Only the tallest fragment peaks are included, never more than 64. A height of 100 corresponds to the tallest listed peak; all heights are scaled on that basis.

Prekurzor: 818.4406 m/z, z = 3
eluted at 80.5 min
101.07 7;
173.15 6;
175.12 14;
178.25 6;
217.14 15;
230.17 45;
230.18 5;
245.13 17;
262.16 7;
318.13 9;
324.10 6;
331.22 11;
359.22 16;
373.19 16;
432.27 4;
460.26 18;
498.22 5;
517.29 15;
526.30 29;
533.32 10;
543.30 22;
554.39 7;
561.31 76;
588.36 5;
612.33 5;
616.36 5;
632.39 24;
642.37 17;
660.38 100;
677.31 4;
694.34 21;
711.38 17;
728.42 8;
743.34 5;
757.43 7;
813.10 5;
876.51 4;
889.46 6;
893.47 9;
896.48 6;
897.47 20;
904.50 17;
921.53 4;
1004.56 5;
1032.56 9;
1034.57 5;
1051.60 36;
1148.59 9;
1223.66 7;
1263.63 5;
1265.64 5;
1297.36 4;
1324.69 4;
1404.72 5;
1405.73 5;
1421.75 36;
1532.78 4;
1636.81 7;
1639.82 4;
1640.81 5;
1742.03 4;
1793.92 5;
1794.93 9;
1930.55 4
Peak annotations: 101.07 (Q immonium), 175.12 (y1), 217.14 (internal PF-CO), 230.17 (intact tag), 245.13 (internal PF), 318.13 (y2-NH3), 324.10 (internal YC[Carbamidomethyl]), 331.22 (a1), 359.22 (b1), 373.19 (internal PFQ), 432.27 (a2), 460.26 (b2), 498.22 (y3), 526.30 (y6++), 533.32 (a3), 543.30 (b3-H2O), 554.39 (internal K[TMT6plex]PV), 561.31 (b3), 612.33 (y8++), 632.39 (a4), 642.37 (b4-H2O), 660.38 (b4), 677.31 (y5-NH3), 694.34 (y5), 711.38 (y10++), 728.42 (internal PTGDK[TMT6plex]), 757.43 (b5), 876.51 (a6), 897.47 (y13++), 904.50 (b6), 1004.56 (a7), 1032.56 (b7), 1034.57 (y6-NH3), 1051.60 (y6), 1223.66 (y8), 1324.69 (y9), 1404.72 (y10-NH3), 1405.73 (y10-NH3 13C), 1421.75 (y10), 1532.78 (y11-NH3), 1793.92 (y13), 1794.93 (y13 13C)
Sequence: [TMT6plex]-ETTVPFQPTGDK[TMT6plex]PVYC[Carbamidomethyl]R [0.99]
Mods: a TMT 6/10/11-plex tag on the N-terminus, a TMT 6/10/11-plex tag on K12 and carbamidomethylation on C16 | Chemical formula: C104[13C]8H175N25[15N]2O32S | Theoretical neutral mass: 2452.2826 Da | Cleavages seen: 13 of 16 | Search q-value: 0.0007 | From protein: Uncharacterized protein (Dhaf_1141, B8FZX6) | Position in protein: 74-90 | Observed mass: 2452.300 Da

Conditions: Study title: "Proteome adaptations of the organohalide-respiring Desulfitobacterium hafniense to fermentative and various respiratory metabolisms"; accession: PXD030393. The origin of the sample is Desulfitobacterium hafniense DCB-2. The peptides result from digestion with trypsin. Instrument: Orbitrap Fusion Lumos (fragmentation by HCD).